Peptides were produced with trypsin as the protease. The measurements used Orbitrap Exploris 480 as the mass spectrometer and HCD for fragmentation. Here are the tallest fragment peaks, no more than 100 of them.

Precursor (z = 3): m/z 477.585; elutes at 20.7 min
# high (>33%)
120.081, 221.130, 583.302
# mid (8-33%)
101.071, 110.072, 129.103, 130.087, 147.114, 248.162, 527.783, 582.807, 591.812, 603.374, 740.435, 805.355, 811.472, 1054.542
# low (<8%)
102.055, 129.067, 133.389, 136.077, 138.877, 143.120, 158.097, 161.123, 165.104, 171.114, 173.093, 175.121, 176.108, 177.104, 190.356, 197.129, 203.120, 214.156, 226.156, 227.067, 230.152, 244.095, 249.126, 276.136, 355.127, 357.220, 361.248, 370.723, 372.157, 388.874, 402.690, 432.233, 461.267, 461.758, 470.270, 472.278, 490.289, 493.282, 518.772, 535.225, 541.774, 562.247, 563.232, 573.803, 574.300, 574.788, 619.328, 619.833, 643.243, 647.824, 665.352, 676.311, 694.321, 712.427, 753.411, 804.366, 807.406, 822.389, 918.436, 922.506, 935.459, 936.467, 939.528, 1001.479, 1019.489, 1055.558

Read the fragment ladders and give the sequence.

Precursor: m/z 477.585; charge: 3+; neutral mass: 1429.733 Da.

Start at 19.018 (water plus a proton) and follow the y series from the C-terminus:
y1 147.114: +128.096 = K
y2 248.162: +101.048 = T
y3 361.248: +113.086 = L/I
y4 490.289: +129.041 = E
y5 603.374: +113.085 = L/I
y6 740.435: +137.061 = H
y7 811.472: +71.037 = A
y8 939.528: +128.056 = Q
End of the y ladder to MH+: 491.21 = a gap, left open

The steps fix [gap 491.21]QAHLELTK, where a mass stands for residues that they leave open. Each L may be isoleucine.

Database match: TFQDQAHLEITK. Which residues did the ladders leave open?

491.21 = TFQD (calculated 491.202)
Its calculated mass is 1429.720 Da, and the precursor gives 1429.733.

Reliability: very strong, 99%
Ions assigned: imm Q at 101.071; imm E at 102.055; imm H at 110.072; imm F at 120.081; y1-H2O at 129.103; y1-NH3 at 130.087; y1 at 147.114; a2 at 221.130; y2-H2O at 230.152; internal-QD at 244.095; y2 at 248.162; b2 at 249.126; internal-FQ at 276.136; y3 at 361.248; y6²⁺ at 370.723; internal-QDQ at 372.157; y8-H2O²⁺ at 461.267; y8-NH3²⁺ at 461.758; y8²⁺ at 470.270; y4-H2O at 472.278; y4 at 490.289; internal-HLEI at 493.282; y9-H2O²⁺ at 518.772; y9²⁺ at 527.783; y10-H2O²⁺ at 582.807; y10-NH3²⁺ at 583.302; y10²⁺ at 591.812; y5 at 603.374; y11²⁺ at 665.352; y6 at 740.435; y7 at 811.472; y8-NH3 at 922.506; y8 at 939.528